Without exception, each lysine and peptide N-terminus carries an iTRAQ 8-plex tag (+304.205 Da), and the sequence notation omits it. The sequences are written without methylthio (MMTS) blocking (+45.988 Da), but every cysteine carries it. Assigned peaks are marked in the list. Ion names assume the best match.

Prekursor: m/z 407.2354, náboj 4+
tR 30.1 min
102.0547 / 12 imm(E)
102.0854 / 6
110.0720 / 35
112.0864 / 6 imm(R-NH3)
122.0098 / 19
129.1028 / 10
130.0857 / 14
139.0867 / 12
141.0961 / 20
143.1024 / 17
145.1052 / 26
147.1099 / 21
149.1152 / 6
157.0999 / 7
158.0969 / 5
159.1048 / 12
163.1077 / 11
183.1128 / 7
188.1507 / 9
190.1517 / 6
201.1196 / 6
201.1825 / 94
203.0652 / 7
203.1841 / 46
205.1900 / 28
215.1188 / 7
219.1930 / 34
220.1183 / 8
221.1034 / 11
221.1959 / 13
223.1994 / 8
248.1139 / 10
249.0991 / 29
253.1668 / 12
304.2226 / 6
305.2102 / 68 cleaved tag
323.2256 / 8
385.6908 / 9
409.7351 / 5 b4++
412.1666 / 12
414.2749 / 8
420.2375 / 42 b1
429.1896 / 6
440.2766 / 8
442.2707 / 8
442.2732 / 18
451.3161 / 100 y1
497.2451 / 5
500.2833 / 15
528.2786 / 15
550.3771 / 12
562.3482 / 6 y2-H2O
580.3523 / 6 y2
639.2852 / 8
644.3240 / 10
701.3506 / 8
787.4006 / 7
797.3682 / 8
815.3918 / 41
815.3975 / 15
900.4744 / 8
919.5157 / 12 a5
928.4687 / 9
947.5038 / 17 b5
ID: DLREEVEK (confidence 99%)
Source protein: Kinesin-like protein KIF13B (KIF13B, Q9NQT8)
Precursor neutral mass: 1624.912 Da
Residues whose order the peaks leave open: L2-E4

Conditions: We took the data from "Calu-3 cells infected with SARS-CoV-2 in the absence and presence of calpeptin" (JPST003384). organism=Homo sapiens. Sample details: strain: Calu-3; material: cells. Protease used: trypsin. Measured on TripleTOF 5600.